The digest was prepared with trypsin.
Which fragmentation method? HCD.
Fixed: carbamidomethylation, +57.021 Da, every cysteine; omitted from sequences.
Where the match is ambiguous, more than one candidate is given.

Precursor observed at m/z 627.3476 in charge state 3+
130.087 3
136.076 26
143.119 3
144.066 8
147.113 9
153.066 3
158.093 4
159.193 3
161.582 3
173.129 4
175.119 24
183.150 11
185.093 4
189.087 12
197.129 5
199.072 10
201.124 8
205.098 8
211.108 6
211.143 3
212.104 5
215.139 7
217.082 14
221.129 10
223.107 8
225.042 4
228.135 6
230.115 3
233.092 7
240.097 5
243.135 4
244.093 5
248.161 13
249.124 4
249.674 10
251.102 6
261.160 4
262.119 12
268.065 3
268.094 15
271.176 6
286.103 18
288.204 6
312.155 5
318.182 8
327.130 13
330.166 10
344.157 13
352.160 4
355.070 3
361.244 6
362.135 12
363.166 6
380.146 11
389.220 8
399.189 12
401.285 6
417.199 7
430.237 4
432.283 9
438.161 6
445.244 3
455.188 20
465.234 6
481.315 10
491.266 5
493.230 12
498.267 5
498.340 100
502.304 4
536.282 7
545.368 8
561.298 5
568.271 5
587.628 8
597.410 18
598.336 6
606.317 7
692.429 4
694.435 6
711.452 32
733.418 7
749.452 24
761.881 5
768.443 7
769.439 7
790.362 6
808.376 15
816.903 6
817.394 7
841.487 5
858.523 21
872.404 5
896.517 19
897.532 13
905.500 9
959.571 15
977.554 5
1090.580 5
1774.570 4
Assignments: 175.12 (y(1) +R) | 288.20 (y(2) +L) | 401.29 (y(3) +I) | 498.34 (y(4) +P) | 249.67 (y(4)^2+) | 597.41 (y(5) +V) | 711.45 (y(6) +N) | 858.52 (y(7) +F) | 959.57 (y(8) +T) | 251.10 (b(2) +YS) | 380.15 (b(3) +E) | 493.23 (b(4) +L) | 606.32 (b(5) +L) | 808.38 (b(7) +SD) | 158.09 (y(1)-NH3) | 271.18 (y(2)-NH3) | 481.32 (y(4)-NH3) | 841.49 (y(7)-NH3) | 233.09 (b(2)-H2O) | 362.14 (b(3)-H2O) | 790.36 (b(7)-H2O) | 223.11 (a(2)) | 465.23 (a(4)) | 173.13 (internal LS-CO) | 183.15 (internal PI-CO) | 197.13 (internal VP) | 201.12 (internal LS) | 211.14 (internal PI) | 215.14 (internal IT) | 221.13 (internal TF-CO) | 243.14 (internal EL) | 249.12 (internal TF) | 262.12 (internal FN) | 312.16 (internal SEL-H2O) | 330.17 (internal SEL) | 363.17 (internal TFN) | 136.08 (imm Y)
Likeliest peptide: YSELLSDITFNVPILR - 99%
Backbone bonds with an ion: 13 of 15
Likely also present: DTSLPNDQLFGFLAITK (3+), giving 147.11 (y(1)) | 217.08 (b(2)) | 248.16 (y(2)) | 361.24 (y(3)) | 417.20 (b(4)) | 432.28 (y(4)) | 545.37 (y(5)) | 749.45 (y(7))